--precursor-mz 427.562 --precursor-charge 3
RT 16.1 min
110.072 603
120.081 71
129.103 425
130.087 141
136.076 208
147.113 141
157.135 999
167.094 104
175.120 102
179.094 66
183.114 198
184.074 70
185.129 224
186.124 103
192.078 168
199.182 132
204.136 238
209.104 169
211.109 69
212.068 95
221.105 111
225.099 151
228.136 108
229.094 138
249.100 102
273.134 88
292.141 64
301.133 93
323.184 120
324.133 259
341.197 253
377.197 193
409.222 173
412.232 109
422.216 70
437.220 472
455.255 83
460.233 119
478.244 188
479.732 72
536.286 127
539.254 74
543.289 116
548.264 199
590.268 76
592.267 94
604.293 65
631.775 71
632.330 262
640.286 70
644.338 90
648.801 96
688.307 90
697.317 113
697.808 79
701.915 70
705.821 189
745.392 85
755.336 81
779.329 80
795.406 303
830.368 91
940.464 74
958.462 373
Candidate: HADIVTTTTH(+57.02)K (confidence 0.75) or something unlisted (confidence 0.25)
Neutral mass: 1279.664 Da
Ions assigned: 147.113 [y(1) +K], 341.197 [y(2) +H(+57.02)], 543.289 [y(4) +TT], 644.338 [y(5) +T], 745.392 [y(6) +T], 209.104 [b(2) +HA], 324.133 [b(3) +D], 437.220 [b(4) +I], 536.286 [b(5) +V], 940.464 [b(9)], 129.103 [y(1)-H2O], 130.087 [y(1)-NH3], 323.184 [y(2)-H2O], 409.222 [a(4)], 110.072 [imm(H)]

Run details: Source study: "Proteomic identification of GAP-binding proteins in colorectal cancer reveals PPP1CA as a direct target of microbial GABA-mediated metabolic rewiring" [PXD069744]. The sample derives from Homo sapiens. Experimental condition: strain: RKO; material: cell lysate; health: colorectal cancer; treatment: glyceraldehyde 3-phosphate. Protein digestion was performed with trypsin. Instrument used: Orbitrap Fusion Lumos. Fragmentation used: HCD.